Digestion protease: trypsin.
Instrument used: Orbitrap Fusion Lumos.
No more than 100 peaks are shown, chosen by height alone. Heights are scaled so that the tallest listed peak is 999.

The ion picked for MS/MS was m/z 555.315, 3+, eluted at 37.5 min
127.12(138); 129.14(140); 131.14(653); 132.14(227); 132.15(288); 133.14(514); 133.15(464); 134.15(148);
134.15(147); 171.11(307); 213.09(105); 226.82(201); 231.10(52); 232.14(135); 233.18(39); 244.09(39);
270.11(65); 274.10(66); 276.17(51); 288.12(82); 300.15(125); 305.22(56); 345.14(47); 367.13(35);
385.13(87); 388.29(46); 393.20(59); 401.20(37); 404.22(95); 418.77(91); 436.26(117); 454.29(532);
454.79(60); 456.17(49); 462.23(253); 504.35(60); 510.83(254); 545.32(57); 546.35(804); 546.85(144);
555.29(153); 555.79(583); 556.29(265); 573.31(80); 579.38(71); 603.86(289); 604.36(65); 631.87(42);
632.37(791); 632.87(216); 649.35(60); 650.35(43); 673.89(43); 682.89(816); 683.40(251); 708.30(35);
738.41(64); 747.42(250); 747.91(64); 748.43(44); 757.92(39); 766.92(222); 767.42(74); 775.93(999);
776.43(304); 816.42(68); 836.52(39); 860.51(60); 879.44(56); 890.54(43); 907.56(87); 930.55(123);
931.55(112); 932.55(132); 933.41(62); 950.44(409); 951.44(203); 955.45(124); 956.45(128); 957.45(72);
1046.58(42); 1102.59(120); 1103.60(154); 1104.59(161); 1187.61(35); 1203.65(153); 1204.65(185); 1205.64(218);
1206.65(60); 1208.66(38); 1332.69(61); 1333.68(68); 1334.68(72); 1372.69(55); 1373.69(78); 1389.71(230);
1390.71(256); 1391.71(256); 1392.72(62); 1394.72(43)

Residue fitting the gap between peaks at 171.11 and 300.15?
Subtraction gives 129.04, which matches the residue mass of glutamate (E) (129.04).

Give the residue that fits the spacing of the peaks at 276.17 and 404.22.
Gap: 128.05 | Match: glutamine (Q) | Residue mass: 128.06

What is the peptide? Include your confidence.
LGETGDAIAK(+304.21)QTR [high, 99%]

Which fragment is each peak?
775.93 -> y12(2+), 682.89 -> y10(2+), 546.35 -> y7(2+), 632.37 -> y9(2+), 131.14 -> reporter, 454.29 -> y5(2+), 133.14 -> reporter, 133.15 -> reporter, 171.11 -> b2, 776.43 -> y12(2+)+i, 603.86 -> y8(2+), 132.15 -> reporter, 510.83 -> y6(2+), 683.40 -> y10(2+)+i, 747.42 -> y11(2+), 132.14 -> reporter, 766.92 -> y12-H2O(2+), 632.87 -> y9(2+)+i, 134.15 -> reporter, 134.15 -> reporter, 546.85 -> y7(2+)+i, 129.14 -> reporter, 127.12 -> reporter, 300.15 -> b3, 213.09 -> int ET-H2O, 404.22 -> y3, 418.77 -> y4(2+), 907.56 -> y5, 288.12 -> int GET, 767.42 -> y12-H2O(2+)+i, 274.10 -> int TGD, 604.36 -> y8(2+)+i, 270.11 -> int GET-H2O, 747.91 -> y11(2+)+i, 738.41 -> y11-H2O(2+), 454.79 -> y5(2+)+i, 504.35 -> int AK(+304.21), 305.22 -> intact tag, 231.10 -> int ET, 276.17 -> y2, 345.14 -> int GETG, 673.89 -> y10-H2O(2+), 890.54 -> y5-NH3, 244.09 -> int GDA, 836.52 -> y4, 401.20 -> b4

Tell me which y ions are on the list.
y2, y3, y4, y5, y6, y7, y8, y9, y10, y11 and y12.

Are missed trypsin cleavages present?
missed=1; after K10.